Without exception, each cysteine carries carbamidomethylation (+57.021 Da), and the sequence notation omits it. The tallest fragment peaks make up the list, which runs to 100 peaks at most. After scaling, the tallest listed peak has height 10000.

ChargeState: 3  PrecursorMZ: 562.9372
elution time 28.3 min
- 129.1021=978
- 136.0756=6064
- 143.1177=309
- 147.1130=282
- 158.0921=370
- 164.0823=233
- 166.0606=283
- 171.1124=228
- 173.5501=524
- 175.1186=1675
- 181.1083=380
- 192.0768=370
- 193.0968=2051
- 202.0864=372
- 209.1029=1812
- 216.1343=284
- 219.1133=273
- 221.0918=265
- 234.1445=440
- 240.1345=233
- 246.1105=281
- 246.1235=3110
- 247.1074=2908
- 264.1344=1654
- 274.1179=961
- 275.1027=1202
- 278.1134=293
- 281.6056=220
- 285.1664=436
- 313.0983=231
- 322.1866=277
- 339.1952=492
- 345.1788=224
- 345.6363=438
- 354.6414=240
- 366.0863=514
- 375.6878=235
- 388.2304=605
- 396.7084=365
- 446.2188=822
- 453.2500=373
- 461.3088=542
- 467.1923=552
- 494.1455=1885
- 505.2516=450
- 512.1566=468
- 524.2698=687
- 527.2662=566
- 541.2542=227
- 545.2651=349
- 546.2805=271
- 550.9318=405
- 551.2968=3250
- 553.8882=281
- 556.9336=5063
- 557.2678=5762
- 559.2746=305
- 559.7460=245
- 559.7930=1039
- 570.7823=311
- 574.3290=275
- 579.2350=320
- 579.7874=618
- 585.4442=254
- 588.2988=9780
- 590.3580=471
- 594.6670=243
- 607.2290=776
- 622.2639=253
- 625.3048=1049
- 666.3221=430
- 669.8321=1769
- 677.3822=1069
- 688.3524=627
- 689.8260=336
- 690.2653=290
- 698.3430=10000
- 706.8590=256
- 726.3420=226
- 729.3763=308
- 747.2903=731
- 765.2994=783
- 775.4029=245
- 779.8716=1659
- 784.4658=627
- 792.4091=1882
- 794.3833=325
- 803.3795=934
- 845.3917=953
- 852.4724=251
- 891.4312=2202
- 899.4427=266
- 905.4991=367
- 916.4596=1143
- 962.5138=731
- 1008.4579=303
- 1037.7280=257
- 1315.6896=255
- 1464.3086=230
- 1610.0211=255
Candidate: QYGYGARPQDYGGVR
Conf.: high
Modified residues: none
Elemental formula: C74H107N23O23
Theoretical neutral mass: 1685.7910 Da
Explained intensity: 60%
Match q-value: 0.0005
Precursor neutral mass: 1685.790 Da
Peak annotations: {"175.12": "y1", "388.23": "y4", "551.30": "y5", "666.32": "y6", "794.38": "y7", "891.43": "y8", "446.22": "y8^2", "524.27": "y9^2", "559.79": "y10^2", "588.30": "y11^2", "669.83": "y12^2", "698.34": "y13^2", "779.87": "y14^2", "158.09": "y1-NH3", "579.79": "y11-NH3^2", "689.83": "y13-NH3^2", "274.12": "b2-H2O", "275.10": "b2-NH3", "622.26": "b6-H2O", "264.13": "a2", "556.93": "p-H2O^3", "557.27": "p-NH3^3", "193.10": "internal YG-CO", "221.09": "internal YG", "278.11": "internal GYG", "285.17": "internal GAR", "136.08": "Y immonium"}

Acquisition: Enzyme used for proteolysis: trypsin. Recorded on Orbitrap Fusion.